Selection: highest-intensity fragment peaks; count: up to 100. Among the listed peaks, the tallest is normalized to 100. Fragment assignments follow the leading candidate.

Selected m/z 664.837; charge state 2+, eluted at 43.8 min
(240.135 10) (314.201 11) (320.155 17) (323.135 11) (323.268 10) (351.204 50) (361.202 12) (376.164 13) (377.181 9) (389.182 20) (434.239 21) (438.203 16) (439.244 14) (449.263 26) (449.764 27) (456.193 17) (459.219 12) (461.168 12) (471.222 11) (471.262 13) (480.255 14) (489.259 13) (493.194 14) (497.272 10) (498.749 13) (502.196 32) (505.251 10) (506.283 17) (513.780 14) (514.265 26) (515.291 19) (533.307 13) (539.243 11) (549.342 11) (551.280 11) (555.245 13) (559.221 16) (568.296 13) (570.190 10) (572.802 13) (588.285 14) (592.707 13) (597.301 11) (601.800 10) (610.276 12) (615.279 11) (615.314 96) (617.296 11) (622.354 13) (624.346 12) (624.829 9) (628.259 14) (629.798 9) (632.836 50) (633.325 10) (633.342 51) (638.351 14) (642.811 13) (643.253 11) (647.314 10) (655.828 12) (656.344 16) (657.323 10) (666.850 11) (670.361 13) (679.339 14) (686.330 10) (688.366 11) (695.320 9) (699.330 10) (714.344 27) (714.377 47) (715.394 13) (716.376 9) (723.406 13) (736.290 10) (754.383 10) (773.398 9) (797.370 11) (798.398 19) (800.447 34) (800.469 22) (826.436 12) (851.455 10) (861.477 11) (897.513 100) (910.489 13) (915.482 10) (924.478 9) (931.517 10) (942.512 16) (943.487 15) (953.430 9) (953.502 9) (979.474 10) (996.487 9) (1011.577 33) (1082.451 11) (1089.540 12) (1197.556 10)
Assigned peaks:
351.204: y3+
514.265: y4+
615.314: y5+
714.377: y6+
942.512: y8+
1089.540: y9+
240.135: b2+
502.196: b4+
615.279: b5+
714.344: b6+
597.301: y5-H2O+
924.478: y8-H2O+
551.280: b5-CH4SO+
797.370: b7-H2O+
632.836: prec-CH4SO++
655.828: prec-H2O++
633.342: prec-CH4SO++ M+1
Interpretation: (-18.01)-EKM(+15.99)DLVTYFGK, toss-up, 45%

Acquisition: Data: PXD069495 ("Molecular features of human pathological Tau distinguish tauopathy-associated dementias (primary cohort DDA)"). This one is from Homo sapiens. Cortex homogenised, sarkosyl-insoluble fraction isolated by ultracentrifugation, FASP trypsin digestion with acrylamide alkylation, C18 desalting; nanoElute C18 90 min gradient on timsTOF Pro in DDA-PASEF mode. Sample details: material: cerebral cortex; clinical group: chronic traumatic encephalopathy; extract: sarkosyl-insoluble fraction. Proteins were proteolysed with trypsin. Run on timsTOF Pro.